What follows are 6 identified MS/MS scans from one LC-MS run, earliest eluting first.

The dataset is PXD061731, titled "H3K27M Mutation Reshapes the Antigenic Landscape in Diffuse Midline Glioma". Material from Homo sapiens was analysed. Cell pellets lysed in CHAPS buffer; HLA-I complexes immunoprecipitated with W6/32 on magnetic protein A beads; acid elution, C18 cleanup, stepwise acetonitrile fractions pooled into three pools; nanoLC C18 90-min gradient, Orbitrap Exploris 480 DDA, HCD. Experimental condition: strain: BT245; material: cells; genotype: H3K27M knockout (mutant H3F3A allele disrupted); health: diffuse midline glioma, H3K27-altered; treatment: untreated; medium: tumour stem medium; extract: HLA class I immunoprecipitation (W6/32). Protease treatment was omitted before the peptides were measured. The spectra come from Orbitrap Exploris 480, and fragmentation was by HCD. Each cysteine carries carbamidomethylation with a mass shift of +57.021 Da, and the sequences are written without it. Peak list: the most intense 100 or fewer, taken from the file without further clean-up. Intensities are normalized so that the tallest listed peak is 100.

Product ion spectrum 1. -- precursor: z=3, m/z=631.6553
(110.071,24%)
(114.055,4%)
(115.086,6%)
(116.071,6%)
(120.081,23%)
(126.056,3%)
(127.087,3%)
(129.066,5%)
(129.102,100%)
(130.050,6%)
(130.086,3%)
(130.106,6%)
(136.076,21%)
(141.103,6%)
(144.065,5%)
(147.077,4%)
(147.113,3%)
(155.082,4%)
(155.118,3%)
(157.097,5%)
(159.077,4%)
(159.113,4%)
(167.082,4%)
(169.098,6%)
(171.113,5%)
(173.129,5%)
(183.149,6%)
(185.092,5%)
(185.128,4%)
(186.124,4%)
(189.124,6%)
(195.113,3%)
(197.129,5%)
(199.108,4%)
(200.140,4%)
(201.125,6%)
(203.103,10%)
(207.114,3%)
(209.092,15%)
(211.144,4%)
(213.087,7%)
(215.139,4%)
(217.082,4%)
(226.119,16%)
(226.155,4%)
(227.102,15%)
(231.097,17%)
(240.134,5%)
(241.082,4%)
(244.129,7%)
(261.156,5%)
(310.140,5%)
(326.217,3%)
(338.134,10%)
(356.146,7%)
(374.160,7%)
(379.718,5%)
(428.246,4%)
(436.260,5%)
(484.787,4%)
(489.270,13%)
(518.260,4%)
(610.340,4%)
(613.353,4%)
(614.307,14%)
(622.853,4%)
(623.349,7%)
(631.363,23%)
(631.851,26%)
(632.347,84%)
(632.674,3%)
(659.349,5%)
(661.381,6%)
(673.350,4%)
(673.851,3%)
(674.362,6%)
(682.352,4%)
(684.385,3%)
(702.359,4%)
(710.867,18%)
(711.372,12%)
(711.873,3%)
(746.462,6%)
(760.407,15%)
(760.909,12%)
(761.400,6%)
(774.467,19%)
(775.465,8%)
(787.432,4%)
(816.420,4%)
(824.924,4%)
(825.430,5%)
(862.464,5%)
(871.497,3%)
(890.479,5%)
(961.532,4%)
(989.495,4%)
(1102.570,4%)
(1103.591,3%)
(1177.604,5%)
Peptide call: (+42.01)-TTEVGSVSEVKKDSSQLG (0.99)
Molecular formula: C78H133N21O33 | Stretches of unproven order: S6-V7, S8-E9, K11-Q16, L17-G18
Fragment ions:
189.12 y2
862.46 y8
961.53 y9
1177.60 y11
682.35 y13++
710.87 y14++
760.41 y15++
824.92 y16++
144.07 b1
374.16 b3
171.11 y2-H2O
673.35 y13-H2O++
702.36 y14-NH3++
227.10 b2-H2O
356.15 b3-H2O
116.07 a1
673.85 y13-H2O++ iso1
711.37 y14++ iso1
711.87 y14++ iso2
760.91 y15++ iso1
825.43 y16++ iso1

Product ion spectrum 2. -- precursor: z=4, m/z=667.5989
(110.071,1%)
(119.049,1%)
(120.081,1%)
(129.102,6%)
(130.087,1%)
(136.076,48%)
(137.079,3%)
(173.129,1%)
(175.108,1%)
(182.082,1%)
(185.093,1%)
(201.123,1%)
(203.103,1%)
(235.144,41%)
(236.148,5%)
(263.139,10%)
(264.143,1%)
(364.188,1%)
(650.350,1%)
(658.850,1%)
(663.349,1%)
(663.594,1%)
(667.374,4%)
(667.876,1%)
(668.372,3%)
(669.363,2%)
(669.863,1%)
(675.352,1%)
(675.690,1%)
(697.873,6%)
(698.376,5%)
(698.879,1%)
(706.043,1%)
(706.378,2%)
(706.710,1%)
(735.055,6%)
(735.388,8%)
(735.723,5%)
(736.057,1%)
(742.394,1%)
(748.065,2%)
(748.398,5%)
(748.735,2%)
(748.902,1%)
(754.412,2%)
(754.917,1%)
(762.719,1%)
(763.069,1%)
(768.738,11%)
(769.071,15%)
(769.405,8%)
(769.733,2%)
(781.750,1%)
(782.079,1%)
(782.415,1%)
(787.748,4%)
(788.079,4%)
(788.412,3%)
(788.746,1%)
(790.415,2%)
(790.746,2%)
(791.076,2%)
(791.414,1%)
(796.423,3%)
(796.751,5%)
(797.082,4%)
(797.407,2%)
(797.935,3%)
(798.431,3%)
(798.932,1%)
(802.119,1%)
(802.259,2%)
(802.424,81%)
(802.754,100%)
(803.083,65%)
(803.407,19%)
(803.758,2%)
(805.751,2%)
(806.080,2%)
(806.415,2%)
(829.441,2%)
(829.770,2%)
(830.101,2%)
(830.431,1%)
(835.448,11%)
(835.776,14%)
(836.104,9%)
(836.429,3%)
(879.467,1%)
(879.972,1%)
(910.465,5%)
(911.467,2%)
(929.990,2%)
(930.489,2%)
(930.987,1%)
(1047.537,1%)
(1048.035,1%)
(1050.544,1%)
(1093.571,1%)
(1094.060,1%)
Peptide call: YVTTSTRTYSLGSALRPSTSRSLY (0.99)
Molecular formula: C116H187N33O39 | Stretches of unproven order: T6-R7, S13-R16, P17-L23
Fragment ions:
182.08 y1
669.36 y12++
697.87 y13++
754.41 y14++
797.94 y15++
929.99 y17++
706.04 y19+++
735.06 y20+++
768.74 y21+++
802.42 y22+++
835.45 y23+++
263.14 b2
364.19 b3
910.47 b8
879.47 b16++
829.44 b23+++
1093.57 y20-NH3++
235.14 a2
663.35 precursor-NH3++++
173.13 internal VT-CO
175.11 internal TT-CO
185.09 internal PS
201.12 internal VT
203.10 internal TT
136.08 imm(Y)
137.08 imm(Y) iso1
236.15 a2 iso1
264.14 b2 iso1
663.59 precursor-NH3++++ iso1
669.86 y12++ iso1
698.38 y13++ iso1
698.88 y13++ iso2
706.38 y19+++ iso1
706.71 y19+++ iso2
735.39 y20+++ iso1
735.72 y20+++ iso2
736.06 y20+++ iso3
754.92 y14++ iso1
769.07 y21+++ iso1
769.41 y21+++ iso2
769.73 y21+++ iso3
798.43 y15++ iso1
798.93 y15++ iso2
802.75 y22+++ iso1
803.08 y22+++ iso2
829.77 b23+++ iso1
830.10 b23+++ iso2
830.43 b23+++ iso3
835.78 y23+++ iso1
836.10 y23+++ iso2
879.97 b16++ iso1
911.47 b8 iso1
930.49 y17++ iso1
930.99 y17++ iso2

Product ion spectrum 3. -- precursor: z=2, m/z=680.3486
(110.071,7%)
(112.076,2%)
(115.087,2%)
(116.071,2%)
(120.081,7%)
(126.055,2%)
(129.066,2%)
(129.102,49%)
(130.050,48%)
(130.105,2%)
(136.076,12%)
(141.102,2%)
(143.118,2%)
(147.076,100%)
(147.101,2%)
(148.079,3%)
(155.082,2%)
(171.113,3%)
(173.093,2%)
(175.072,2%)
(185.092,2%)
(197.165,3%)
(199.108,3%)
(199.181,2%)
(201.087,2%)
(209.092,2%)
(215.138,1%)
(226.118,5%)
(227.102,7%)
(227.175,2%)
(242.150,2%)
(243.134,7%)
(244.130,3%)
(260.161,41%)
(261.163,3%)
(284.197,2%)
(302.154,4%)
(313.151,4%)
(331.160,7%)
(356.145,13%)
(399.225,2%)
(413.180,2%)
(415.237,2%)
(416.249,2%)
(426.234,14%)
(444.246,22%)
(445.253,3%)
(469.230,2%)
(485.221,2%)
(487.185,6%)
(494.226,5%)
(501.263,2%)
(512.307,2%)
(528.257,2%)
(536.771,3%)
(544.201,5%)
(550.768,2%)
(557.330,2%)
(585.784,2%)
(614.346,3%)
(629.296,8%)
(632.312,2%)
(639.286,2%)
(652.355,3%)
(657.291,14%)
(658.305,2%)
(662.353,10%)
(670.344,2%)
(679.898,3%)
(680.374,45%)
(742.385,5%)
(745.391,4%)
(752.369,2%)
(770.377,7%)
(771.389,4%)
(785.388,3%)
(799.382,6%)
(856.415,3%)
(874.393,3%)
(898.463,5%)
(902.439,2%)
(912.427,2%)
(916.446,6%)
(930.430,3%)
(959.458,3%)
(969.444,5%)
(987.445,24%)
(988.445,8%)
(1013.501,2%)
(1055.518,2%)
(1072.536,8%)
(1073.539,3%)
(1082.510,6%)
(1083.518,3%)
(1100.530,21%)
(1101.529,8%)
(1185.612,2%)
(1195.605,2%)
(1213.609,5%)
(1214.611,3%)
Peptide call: SDKLPEEMGLLQ (0.99)
Molecular formula: C58H98N14O21S | Stretches of unproven order: S1-K3, P5-E6
Fragment ions:
147.08 y1
260.16 y2
916.45 y8
331.16 b3
444.25 b4
670.34 b6
799.38 b7
930.43 b8
987.45 b9
494.23 b9++
1100.53 b10
550.77 b10++
1213.61 b11
129.07 y1-H2O
130.05 y1-NH3
242.15 y2-H2O
243.13 y2-NH3
313.15 b3-H2O
426.23 b4-H2O
485.22 b9-H2O++
1082.51 b10-H2O
1195.61 b11-H2O
175.07 a2
416.25 a4
771.39 a7
1072.54 a10
1185.61 a11
143.12 internal GL-CO
171.11 internal GL
199.11 internal PE-CO
199.18 internal LL-CO
209.09 internal PE-H2O
227.10 internal PE
227.18 internal LL
244.13 internal DK
284.20 internal GLL
302.15 internal MGL
356.15 internal PEE
415.24 internal MGLL
469.23 internal LPEE
487.19 internal PEEM
657.29 internal PEEMGL
148.08 y1 iso1
261.16 y2 iso1
445.25 b4 iso1
988.45 b9 iso1
1073.54 a10 iso1
1083.52 b10-H2O iso1
1101.53 b10 iso1
1214.61 b11 iso1

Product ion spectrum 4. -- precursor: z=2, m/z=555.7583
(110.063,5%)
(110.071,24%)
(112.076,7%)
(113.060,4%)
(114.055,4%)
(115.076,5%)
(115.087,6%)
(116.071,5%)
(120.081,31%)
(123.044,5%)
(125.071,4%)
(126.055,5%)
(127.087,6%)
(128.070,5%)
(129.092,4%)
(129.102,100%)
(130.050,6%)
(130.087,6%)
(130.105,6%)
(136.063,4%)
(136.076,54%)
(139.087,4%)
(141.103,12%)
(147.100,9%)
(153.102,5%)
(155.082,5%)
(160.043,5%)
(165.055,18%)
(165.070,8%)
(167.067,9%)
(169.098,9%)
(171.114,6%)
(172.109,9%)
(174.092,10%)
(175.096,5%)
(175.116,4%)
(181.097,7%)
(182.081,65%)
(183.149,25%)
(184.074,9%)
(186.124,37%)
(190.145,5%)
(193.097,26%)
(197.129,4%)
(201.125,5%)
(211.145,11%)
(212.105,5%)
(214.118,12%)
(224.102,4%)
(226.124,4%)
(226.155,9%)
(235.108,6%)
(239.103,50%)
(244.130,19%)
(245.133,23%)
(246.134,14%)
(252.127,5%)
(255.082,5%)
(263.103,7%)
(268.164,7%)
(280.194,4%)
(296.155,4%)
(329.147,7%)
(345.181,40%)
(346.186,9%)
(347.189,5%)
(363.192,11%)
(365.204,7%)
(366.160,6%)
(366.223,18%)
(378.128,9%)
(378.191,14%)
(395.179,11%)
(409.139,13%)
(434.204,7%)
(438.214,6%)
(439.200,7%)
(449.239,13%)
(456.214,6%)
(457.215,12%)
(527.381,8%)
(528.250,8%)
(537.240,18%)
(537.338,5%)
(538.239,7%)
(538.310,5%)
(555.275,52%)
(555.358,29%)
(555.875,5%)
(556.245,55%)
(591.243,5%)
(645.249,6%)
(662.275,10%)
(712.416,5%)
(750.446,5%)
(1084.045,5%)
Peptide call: NVDFDAPLGY (0.99)
Molecular formula: C51H71N11O17 | Stretches of unproven order: N1-V2, F4-D5, P7-L8
Fragment ions:
182.08 y1
239.10 y2
449.24 y4
214.12 b2
329.15 b3
591.24 b5
662.28 b6
645.25 b6-NH3
186.12 a2
268.16 internal PLG
378.13 internal DFD
120.08 imm(F)
136.08 imm(Y)

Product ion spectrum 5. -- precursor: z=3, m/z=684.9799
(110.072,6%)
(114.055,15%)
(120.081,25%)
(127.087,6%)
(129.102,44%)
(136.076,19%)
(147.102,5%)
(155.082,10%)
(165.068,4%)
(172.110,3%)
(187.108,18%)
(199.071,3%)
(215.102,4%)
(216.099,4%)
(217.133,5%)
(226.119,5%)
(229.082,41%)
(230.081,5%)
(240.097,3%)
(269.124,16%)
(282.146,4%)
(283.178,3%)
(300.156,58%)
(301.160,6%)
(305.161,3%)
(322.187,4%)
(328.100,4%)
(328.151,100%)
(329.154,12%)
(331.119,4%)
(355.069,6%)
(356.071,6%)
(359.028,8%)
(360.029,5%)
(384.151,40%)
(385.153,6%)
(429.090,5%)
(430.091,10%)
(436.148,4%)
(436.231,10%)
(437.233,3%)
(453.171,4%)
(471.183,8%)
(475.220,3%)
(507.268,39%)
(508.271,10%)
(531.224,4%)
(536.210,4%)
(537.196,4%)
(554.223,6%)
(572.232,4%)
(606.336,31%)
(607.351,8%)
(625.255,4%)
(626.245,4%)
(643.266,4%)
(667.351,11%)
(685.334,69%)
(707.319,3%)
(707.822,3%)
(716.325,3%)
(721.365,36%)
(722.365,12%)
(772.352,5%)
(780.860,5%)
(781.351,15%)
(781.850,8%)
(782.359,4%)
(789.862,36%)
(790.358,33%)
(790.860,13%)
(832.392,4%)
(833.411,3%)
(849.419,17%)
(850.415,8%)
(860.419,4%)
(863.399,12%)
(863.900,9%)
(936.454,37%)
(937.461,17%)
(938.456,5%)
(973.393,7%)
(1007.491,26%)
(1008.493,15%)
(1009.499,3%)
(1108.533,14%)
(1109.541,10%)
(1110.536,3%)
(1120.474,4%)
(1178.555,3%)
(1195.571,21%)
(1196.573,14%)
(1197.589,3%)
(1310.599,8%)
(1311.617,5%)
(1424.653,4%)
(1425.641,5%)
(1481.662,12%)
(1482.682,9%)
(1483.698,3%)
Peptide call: (+42.01)-ADVFPGNDSTASQDVANRF (0.99)
Molecular formula: C87H129N25O33 | Stretches of unproven order: R18-F19
Fragment ions:
322.19 y2
436.23 y3
507.27 y4
606.34 y5
721.37 y6
849.42 y7
936.45 y8
1007.49 y9
1108.53 y10
1195.57 y11
1310.60 y12
1424.65 y13
1481.66 y14
789.86 y15++
863.40 y16++
114.06 b1
229.08 b2
328.15 b3
475.22 b4
305.16 y2-NH3
832.39 y7-NH3
1178.56 y11-NH3
780.86 y15-H2O++
781.35 y15-NH3++
300.16 a3
127.09 internal PG-CO
155.08 internal PG
187.11 internal DV-CO
215.10 internal DV
216.10 internal SQ
269.12 internal PGN
384.15 internal PGND
471.18 internal PGNDS
572.23 internal PGNDST
120.08 imm(F)
301.16 a3 iso1
329.15 b3 iso1
385.15 internal PGND iso1
437.23 y3 iso1
508.27 y4 iso1
722.37 y6 iso1
781.85 y15-NH3++ iso1
782.36 y15-NH3++ iso2
790.36 y15++ iso1
790.86 y15++ iso2
850.42 y7 iso1
863.90 y16++ iso1
937.46 y8 iso1
938.46 y8 iso2
1008.49 y9 iso1
1009.50 y9 iso2
1109.54 y10 iso1
1110.54 y10 iso2
1196.57 y11 iso1

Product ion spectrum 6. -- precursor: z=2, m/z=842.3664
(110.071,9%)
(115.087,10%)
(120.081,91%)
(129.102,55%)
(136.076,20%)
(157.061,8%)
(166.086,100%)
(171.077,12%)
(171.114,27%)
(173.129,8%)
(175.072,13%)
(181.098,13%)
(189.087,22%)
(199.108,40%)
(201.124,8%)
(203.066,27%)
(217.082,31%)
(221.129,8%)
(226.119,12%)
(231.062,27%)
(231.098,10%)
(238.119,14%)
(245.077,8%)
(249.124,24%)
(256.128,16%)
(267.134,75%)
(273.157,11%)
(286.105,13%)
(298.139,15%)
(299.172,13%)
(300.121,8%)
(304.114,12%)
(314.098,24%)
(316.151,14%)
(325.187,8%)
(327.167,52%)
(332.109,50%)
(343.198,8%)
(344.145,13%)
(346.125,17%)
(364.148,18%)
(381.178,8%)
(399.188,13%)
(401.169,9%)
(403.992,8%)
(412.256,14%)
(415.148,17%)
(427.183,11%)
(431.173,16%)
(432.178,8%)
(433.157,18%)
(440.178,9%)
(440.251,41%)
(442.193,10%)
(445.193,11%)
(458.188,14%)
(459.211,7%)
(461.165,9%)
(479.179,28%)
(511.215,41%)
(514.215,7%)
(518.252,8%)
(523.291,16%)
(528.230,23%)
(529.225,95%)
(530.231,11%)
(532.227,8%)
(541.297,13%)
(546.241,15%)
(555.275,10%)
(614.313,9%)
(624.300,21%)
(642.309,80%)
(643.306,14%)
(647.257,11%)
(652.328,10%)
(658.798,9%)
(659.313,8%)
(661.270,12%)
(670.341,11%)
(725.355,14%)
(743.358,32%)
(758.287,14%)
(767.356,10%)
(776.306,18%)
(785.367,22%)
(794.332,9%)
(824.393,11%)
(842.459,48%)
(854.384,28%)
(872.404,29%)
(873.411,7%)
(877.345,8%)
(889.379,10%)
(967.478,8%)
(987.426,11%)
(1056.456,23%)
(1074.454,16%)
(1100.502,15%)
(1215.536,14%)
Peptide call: SDPTGALTEDSIDDTF (0.99)
Molecular formula: C70H106N16O32 | Stretches of unproven order: S1-D2, I12-D14
Fragment ions:
166.09 y1
267.13 y2
203.07 b2
300.12 b3
401.17 b4
458.19 b5
529.23 b6
642.31 b7
743.36 b8
872.40 b9
987.43 b10
1074.45 b11
249.12 y2-H2O
364.15 y3-H2O
479.18 y4-H2O
440.18 b5-H2O
511.22 b6-H2O
624.30 b7-H2O
854.38 b9-H2O
1056.46 b11-H2O
175.07 a2
614.31 a7
171.11 internal PT-CO
173.13 internal SI-CO
181.10 internal PT-H2O
189.09 internal DT-CO
199.11 internal PT
201.12 internal SI
217.08 internal DT
231.06 internal DD
231.10 internal TE
238.12 internal PTG-H2O
245.08 internal ED
256.13 internal PTG
298.14 internal DSI-H2O
314.10 internal EDS-H2O
316.15 internal DSI
327.17 internal PTGA
332.11 internal EDS
343.20 internal TGAL
344.15 internal IDD
346.13 internal TED
433.16 internal TEDS
440.25 internal PTGAL
445.19 internal EDSI
459.21 internal LTED
541.30 internal PTGALT
120.08 imm(F)
530.23 b6 iso1
873.41 b9 iso1